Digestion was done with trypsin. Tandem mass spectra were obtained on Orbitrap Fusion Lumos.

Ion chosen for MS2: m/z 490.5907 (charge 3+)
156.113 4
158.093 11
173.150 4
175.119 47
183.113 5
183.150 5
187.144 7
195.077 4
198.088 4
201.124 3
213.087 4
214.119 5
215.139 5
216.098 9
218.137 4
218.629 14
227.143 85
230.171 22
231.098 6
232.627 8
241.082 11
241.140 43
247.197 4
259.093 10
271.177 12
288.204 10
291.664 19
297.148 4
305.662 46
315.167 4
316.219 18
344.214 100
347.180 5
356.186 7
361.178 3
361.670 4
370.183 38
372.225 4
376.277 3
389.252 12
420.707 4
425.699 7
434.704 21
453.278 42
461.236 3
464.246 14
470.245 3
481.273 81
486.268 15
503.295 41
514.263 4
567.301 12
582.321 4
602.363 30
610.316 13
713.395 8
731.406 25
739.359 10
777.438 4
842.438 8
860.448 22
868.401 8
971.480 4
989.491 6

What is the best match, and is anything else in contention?
[TMT6plex]-NHEEEVNTLR 99%

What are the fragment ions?
158.093: y1-NH3; 175.119: y1; 187.144: internal TL-CO; 198.088: internal NT-H2O; 214.119: internal VN; 215.139: internal TL; 216.098: internal NT; 230.171: intact tag; 231.098: internal EE-CO; 232.627: b2-NH3^2; 241.082: internal EE-H2O; 241.140: b2^2; 259.093: internal EE; 271.177: y2-NH3; 288.204: y2; 297.148: b3-NH3^2; 305.662: b3^2; 315.167: internal VNT; 316.219: a1; 344.214: b1; 361.178: b4-H2O^2; 361.670: b4-NH3^2; 370.183: b4^2; 372.225: y3-NH3; 389.252: y3; 425.699: b5-H2O^2; 434.704: b5^2; 453.278: a2; 464.246: b2-NH3; 481.273: b2; 486.268: y4-NH3; 503.295: y4; 582.321: a3; 602.363: y5; 610.316: b3; 713.395: y6-H2O; 731.406: y6; 739.359: b4; 842.438: y7-H2O; 860.448: y7; 868.401: b5; 971.480: y8-H2O; 989.491: y8

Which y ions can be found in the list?
y1, y2, y3, y4, y5, y6, y7 and y8.